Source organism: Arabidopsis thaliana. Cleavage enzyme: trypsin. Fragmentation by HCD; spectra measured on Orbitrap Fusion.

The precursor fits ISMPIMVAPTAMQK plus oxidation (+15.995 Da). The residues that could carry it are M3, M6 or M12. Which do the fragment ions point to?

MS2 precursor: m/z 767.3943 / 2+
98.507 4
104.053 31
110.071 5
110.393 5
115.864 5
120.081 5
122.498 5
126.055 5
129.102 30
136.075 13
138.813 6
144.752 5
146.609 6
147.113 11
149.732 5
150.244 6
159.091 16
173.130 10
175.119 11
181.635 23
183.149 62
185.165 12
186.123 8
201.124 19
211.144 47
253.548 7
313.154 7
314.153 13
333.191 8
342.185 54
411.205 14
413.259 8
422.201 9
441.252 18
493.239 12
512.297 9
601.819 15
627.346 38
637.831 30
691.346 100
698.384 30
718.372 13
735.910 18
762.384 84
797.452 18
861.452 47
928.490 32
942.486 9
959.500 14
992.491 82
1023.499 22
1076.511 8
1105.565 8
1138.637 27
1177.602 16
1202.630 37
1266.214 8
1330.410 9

When tested against y6 at 691.346, y7 at 762.384 and y8 at 861.452, the placement at M12 holds and the placement at M6 does not. M12, not M3, is consistent with y6 at 691.346, y7 at 762.384 and y9 at 992.491. The modification is located at M12, i.e. ISMPIMVAPTAM(ox)QK.

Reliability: confident, 99%
Fragment annotation: {"M immonium": 104.053, "y1-H2O": 129.102, "y1": 147.113, "a2": 173.130, "internal-PI-CO": 183.149, "b2": 201.124, "internal-PI": 211.144, "b3-H2O": 314.153, "internal-MPI": 342.185, "b4-H2O": 411.205, "internal-PIMV": 441.252, "y4": 493.239, "y11++": 601.819, "y6-CH4SO": 627.346, "y6": 691.346, "y7-CH4SO": 698.384, "y7": 762.384, "y8-CH4SO": 797.452, "y8": 861.452, "y9-CH4SO": 928.490, "y9": 992.491, "y10": 1105.565, "y11-CH4SO": 1138.637, "y11": 1202.630}